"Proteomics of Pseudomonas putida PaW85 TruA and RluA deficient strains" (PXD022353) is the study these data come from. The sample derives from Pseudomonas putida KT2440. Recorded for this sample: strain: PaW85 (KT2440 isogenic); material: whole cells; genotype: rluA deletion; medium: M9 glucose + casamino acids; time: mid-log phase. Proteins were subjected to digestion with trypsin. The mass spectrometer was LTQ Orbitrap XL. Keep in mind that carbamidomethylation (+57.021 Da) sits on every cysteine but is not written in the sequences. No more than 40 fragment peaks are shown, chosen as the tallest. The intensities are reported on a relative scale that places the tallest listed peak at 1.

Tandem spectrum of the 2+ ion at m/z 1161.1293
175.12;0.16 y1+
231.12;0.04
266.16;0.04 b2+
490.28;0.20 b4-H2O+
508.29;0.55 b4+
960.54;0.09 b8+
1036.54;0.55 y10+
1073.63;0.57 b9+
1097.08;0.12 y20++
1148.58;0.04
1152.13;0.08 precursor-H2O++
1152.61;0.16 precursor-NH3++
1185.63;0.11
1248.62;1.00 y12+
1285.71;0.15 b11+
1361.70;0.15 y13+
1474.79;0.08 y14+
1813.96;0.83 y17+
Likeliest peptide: KHELPLELLPN(deam)GFSLSAAIDR
Confidence in the match: very likely, 90%
Monoisotopic mass: 2320.2427 Da
Protein's organism: Pseudomonas putida
Observed mass: 2320.244 Da
Stretches of unproven order: E3-L4, P5-E7, P10-N11, G12-D20